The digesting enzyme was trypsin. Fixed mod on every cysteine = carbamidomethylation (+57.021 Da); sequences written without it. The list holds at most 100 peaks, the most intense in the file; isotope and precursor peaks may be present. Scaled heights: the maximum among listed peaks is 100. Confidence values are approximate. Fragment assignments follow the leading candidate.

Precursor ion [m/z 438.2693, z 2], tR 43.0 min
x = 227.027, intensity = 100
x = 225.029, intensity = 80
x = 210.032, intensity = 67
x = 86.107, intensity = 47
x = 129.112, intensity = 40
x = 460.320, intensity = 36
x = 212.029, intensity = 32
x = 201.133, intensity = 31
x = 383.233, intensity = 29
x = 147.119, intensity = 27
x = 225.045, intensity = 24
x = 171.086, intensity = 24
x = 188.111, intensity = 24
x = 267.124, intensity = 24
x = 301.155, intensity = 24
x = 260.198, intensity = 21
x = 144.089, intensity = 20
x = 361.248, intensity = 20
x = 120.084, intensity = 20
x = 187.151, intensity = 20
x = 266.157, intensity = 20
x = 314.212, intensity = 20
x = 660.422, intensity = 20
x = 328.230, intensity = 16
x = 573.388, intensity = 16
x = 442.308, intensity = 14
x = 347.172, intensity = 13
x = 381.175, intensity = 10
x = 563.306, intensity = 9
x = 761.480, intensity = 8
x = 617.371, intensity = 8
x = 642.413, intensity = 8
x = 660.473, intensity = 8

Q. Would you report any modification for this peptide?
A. No, none.

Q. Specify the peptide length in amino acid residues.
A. A total of 8 residues.

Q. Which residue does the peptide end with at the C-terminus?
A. K, lysine.

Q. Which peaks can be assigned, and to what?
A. 260.198 = y2, 361.248 = y3, 442.308 = y4-H2O, 460.320 = y4, 573.388 = y5, 642.413 = y6-H2O, 660.422 = y6, 761.480 = y7

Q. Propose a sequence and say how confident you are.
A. NTSIVTIK
Confidence: 99%
Lower-ranked matches: none

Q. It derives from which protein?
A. C4-type zinc ribbon domain-containing protein (AM496_05450, A0ABD4B5F1, Helicobacter pylori), residues 188 to 195; number of other genes with the same peptide: 39.

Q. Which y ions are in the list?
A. y2, y3, y4, y5, y6 and y7.